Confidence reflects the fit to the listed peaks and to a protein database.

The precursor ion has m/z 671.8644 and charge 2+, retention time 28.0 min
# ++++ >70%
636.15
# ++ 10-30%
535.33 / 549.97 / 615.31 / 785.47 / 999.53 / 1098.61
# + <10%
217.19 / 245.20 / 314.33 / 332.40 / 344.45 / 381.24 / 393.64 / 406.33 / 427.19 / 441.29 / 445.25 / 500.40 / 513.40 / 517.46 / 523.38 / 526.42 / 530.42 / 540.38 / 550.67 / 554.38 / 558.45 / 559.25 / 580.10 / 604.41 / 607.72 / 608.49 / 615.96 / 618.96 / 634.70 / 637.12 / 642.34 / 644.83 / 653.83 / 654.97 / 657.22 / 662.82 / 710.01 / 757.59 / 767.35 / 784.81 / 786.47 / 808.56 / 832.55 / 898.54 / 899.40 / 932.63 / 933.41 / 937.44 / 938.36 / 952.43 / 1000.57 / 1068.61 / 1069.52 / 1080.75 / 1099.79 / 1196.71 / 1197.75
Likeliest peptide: IMVTLLHEMQK, 99%
PTMs: none; Calculated monoisotopic mass: 1341.7149 Da; Matched intensity: 46%; Cleavages seen: 9 of 10; Source protein: Acetyl-CoA acetyltransferase (B2M23_01195, A0AAC9QRC8); Position in protein: 358-368; Organism: Eubacterium limosum; Observed mass: 1341.714 Da; Residues the ladder does not order: L6-H7
Peak annotations:
406.33: y3
535.33: y4
785.47: y6
898.54: y7
999.53: y8
500.40: y8^2
1098.61: y9
549.97: y9^2
615.31: y10^2
245.20: b2
445.25: b4
558.45: b5
808.56: b7
1068.61: b9
1196.71: b10
767.35: y6-H2O
540.38: b5-H2O
217.19: a2
530.42: a5
786.47: y6 iso1
899.40: y7 iso1
1000.57: y8 iso1
1099.79: y9 iso1
1197.75: b10 iso1

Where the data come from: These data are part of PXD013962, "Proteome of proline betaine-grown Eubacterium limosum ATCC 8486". The sample was taken from Eubacterium limosum. Recorded for this sample: strain: ATCC 8486; material: cells; medium: defined medium with 50 mM proline betaine; treatment: growth substrate proline betaine. The enzyme used for digestion was trypsin. Data acquired on Orbitrap Fusion. MS2 resolution: low (0.5 m/z tolerance).